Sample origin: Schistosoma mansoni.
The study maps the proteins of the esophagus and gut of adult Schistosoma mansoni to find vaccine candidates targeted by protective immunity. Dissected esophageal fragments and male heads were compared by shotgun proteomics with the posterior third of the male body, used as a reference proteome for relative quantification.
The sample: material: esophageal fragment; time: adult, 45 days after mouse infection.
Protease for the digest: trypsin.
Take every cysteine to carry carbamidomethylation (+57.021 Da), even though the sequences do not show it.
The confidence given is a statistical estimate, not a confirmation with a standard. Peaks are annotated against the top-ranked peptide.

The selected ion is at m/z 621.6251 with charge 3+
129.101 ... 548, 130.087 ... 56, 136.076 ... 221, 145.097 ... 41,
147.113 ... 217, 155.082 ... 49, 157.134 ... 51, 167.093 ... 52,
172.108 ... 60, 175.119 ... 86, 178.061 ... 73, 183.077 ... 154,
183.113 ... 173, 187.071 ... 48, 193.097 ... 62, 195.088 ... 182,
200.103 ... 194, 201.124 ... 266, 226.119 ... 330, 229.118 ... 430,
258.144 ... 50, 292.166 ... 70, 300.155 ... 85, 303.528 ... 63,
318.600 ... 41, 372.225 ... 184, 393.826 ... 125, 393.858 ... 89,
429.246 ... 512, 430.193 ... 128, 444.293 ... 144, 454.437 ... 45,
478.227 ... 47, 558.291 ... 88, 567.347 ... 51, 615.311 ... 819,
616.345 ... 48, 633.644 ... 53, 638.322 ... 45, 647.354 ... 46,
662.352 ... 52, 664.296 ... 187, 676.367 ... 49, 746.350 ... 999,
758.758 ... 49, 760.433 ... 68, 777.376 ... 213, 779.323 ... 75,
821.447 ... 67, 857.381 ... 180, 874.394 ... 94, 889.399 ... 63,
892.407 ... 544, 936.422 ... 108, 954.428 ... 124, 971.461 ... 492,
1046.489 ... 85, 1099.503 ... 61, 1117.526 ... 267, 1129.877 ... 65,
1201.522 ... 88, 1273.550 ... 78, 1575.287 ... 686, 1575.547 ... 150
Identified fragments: 129.10 (y(1)-H2O) | 130.09 (y(1)-NH3) | 136.08 (imm(Y)) | 147.11 (y(1)) | 155.08 (int GP) | 187.07 (int DA) | 201.12 (a(2)) | 226.12 (int PQ) | 229.12 (b(2)) | 258.14 (y(2)-NH3) | 292.17 (int YK) | 300.16 (b(3)) | 372.23 (y(3)) | 429.25 (y(4)) | 430.19 (int KADD) | 478.23 (int DAYK) | 558.29 (y(5)) | 615.31 (y(6)) | 662.35 (b(6)) | 746.35 (y(7)) | 777.38 (b(7)) | 857.38 (y(8)-NH3) | 892.41 (b(8)) | 954.43 (y(9)-NH3) | 971.46 (y(9)) | 1099.50 (b(10)-H2O) | 1117.53 (b(10)) | 1201.52 (y(11))
Peptide: LDAYKADDPQMGEGPQK, confident, 99%
Modified residues: none